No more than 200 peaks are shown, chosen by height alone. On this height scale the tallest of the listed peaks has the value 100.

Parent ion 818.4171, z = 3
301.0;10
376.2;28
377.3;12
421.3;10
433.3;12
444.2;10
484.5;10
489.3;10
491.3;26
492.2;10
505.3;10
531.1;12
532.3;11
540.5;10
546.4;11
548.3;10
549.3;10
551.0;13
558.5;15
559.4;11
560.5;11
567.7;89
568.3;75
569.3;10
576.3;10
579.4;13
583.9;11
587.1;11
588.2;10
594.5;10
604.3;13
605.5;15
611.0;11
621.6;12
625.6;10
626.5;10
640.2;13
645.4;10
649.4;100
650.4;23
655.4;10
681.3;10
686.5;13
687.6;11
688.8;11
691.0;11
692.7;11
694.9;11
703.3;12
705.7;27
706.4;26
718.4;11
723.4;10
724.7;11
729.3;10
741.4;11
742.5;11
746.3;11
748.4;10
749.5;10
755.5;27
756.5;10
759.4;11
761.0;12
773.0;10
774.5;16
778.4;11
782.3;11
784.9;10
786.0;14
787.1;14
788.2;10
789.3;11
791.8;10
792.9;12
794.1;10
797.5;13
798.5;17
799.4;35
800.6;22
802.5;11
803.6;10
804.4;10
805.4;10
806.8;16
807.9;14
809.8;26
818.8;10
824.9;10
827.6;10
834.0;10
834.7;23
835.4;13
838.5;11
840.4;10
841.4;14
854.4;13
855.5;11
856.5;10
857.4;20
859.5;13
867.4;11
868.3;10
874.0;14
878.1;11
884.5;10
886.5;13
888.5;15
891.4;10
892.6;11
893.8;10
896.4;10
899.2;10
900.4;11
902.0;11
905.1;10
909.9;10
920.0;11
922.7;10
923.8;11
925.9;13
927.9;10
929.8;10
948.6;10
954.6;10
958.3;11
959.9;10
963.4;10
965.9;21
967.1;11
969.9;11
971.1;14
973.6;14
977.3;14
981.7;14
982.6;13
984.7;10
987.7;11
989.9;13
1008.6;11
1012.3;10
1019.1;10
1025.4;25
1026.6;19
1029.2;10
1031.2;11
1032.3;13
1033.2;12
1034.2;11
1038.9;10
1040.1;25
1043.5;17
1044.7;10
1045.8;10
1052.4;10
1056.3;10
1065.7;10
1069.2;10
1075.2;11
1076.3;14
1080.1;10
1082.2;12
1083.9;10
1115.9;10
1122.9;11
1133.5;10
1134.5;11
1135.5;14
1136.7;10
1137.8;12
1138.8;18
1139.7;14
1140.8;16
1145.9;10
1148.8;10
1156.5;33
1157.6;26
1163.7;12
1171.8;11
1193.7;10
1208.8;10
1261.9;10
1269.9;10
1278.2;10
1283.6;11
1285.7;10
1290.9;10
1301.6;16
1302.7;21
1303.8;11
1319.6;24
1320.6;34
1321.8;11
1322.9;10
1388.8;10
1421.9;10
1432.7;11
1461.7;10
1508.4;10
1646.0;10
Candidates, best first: {"SVNSLDGLASVLYPGC[Carbamidomethyl]DTLDK[TMT6plex]": 0.99}
Modified residues: carbamidomethylation on C16 and a TMT 6/10/11-plex tag on K21 | Chemical formula: C103[13C]4H174N25[15N]O37S | Mass error: -2.6 ppm | Intensity explained: 16% | Source protein: Fatty acid CoA ligase Acsl3 (ACSL3, O95573) | Residues: 70-90 | Neutral mass: 2452.229 Da | Residues the ladder does not order: S1-N3, S4-A9, P14-T18
Peaks accounted for:
649.4 y9 2+
567.7 y8 2+
1156.5 b12
376.2 y1
755.5 y11 2+
491.3 y2
1157.6 b12 isotope
1319.6 b13
857.4 b9
1043.5 b11
604.3 y3
1134.5 y8
840.4 b9-NH3
492.2 y2 isotope
301.0 b3

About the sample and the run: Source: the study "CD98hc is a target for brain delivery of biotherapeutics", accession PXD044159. The sample is from Homo sapiens. Proteolysis: trypsin. The measurements used Orbitrap Fusion as the mass spectrometer and CID for fragmentation. The fragment scans are low resolution (about ±0.5 m/z).